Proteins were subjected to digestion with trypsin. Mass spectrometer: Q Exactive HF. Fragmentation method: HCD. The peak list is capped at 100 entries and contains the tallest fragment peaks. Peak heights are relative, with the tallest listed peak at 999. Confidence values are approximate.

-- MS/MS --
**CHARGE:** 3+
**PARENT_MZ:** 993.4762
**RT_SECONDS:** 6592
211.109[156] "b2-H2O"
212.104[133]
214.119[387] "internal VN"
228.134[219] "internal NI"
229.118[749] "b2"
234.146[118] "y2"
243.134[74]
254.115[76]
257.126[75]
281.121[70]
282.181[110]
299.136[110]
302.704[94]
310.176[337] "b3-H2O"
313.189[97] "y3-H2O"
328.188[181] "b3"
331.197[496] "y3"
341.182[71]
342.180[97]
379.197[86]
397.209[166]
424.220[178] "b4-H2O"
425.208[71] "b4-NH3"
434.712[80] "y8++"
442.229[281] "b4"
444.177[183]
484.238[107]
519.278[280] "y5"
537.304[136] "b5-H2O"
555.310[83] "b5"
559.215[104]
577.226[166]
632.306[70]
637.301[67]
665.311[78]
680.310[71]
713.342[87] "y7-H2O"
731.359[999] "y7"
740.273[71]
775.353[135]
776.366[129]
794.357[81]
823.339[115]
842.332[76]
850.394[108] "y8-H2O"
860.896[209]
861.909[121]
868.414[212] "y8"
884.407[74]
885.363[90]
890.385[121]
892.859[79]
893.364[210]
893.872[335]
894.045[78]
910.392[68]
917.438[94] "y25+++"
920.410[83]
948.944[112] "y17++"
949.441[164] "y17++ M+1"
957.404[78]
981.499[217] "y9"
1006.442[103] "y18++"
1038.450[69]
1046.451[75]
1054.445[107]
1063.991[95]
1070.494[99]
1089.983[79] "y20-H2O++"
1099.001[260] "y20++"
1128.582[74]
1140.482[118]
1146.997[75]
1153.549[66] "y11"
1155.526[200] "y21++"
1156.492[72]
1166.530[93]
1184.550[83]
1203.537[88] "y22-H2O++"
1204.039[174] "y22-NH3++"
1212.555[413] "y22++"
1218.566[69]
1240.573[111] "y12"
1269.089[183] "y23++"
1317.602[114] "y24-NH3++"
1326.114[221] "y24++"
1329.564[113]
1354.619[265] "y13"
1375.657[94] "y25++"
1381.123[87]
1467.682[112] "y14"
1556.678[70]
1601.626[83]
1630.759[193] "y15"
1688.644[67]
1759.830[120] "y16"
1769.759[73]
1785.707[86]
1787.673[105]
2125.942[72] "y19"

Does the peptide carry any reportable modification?
No, nothing to report.

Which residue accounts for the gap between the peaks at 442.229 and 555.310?
The step is 113.081; leucine or isoleucine (L/I) has residue mass 113.084 and matches it.

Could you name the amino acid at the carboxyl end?
The residue is lysine (K).

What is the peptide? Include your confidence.
EVVNINIANDHEYLNSGDLHPDSTPSK (secure)